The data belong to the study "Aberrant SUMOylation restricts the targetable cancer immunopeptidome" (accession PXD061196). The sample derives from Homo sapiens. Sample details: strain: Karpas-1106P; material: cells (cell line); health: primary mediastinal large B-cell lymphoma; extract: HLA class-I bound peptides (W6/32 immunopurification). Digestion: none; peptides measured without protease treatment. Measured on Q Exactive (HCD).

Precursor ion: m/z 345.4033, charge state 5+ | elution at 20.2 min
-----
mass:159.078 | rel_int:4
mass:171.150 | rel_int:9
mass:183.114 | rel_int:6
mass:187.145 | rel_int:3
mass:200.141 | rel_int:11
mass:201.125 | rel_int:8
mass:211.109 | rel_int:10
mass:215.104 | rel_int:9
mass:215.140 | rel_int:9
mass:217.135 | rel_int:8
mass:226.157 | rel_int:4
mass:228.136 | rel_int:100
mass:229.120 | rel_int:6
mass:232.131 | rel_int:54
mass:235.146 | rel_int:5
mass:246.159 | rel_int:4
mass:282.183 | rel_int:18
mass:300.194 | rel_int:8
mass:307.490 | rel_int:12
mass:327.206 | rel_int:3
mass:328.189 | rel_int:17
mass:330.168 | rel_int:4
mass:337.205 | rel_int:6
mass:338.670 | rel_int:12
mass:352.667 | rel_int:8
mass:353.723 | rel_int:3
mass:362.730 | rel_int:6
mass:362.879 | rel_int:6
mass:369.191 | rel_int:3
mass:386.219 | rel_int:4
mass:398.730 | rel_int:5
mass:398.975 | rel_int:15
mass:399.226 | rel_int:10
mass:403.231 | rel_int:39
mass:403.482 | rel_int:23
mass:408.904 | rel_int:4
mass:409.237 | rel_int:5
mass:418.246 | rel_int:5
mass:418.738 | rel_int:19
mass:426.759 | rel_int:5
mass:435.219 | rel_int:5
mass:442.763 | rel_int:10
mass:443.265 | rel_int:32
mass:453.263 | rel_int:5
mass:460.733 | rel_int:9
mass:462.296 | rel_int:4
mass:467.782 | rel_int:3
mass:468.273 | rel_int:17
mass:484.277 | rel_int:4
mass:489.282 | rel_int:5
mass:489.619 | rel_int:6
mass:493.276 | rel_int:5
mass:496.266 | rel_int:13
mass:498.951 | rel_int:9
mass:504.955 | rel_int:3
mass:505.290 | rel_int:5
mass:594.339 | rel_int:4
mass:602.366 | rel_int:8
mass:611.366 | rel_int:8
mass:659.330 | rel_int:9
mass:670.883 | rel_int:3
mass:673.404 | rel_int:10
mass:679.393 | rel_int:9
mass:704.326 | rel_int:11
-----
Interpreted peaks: y5++ at 330.168 | b6-H2O++ at 353.723 | b6++ at 362.730 | y10+++ at 408.904 | y3 at 409.237 | y7-NH3++ at 435.219 | y4 at 496.266 | y5 at 659.330
Candidate: IQRTPKIQVYSRHP
Reliability: probable
Formula: C77H127N25O20; Cleavages seen: 5 of 13; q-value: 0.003; Organism: Homo sapiens; Neutral mass: 1721.980 Da; Residues the ladder does not order: I1-T4, P5-K6, I7-V9, R12-P14